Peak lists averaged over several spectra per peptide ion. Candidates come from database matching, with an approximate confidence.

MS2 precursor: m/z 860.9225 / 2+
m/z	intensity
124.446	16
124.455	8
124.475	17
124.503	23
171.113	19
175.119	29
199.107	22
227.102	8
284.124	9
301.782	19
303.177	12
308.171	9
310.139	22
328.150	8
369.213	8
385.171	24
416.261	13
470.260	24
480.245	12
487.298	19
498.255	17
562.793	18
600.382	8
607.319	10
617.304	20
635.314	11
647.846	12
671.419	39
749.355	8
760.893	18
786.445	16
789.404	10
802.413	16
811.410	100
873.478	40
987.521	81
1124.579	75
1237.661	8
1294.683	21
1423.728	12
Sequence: T[Phospho]PEGLRNSDALALQR - 0.65; or TPEGLRNS[Phospho]DALALQR - 0.30
Positional isomers that this scan does not fully resolve.
Protein: ATP-dependent dethiobiotin synthetase BioD 1 (bioD1, P13000) | Protein positions: 47-61
Peak labels under the best match: y9 = 987.521, y8 = 873.478, y6 = 671.419, y1 = 175.119, b3-H3PO4 = 310.139, y4 = 487.298, y7 = 786.445, y3 = 416.261, y2 = 303.177, b5-H3PO4 = 480.245, internal PEG = 284.124, y5 = 600.382

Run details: Material from Escherichia coli was analysed. For these spectra the fragmentation method was HCD.